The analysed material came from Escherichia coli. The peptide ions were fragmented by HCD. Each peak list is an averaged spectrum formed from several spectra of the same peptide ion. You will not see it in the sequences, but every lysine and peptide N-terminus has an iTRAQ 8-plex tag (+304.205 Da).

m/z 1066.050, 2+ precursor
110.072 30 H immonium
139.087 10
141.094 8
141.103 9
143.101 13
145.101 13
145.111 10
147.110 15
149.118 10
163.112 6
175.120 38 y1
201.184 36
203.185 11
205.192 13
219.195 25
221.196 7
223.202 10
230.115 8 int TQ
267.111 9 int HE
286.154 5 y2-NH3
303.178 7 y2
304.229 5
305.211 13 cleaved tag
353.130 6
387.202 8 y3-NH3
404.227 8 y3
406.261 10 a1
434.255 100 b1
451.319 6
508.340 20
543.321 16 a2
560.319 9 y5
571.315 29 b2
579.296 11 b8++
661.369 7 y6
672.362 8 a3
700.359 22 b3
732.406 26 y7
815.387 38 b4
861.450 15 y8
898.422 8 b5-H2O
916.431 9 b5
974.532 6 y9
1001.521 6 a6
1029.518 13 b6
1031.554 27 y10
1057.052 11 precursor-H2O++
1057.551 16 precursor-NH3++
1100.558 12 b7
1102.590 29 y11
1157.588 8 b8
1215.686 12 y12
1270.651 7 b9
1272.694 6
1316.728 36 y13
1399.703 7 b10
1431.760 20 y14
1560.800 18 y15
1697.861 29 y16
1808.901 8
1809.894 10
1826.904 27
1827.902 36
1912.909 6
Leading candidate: EHEDTLAGIEATGVTQR
How sure: 99%
Mods: only the fixed ones | Chemical formula: C82[13C]7H147N26[15N]O33 | Monoisotopic mass: 2130.0860 Da | Share of listed intensity explained: 68% | Bond coverage: 15 of 16 | Source protein: Protein YciN (yciN, P0AB61) | Protein's organism: Escherichia coli | Residues the ladder does not order: G13-V14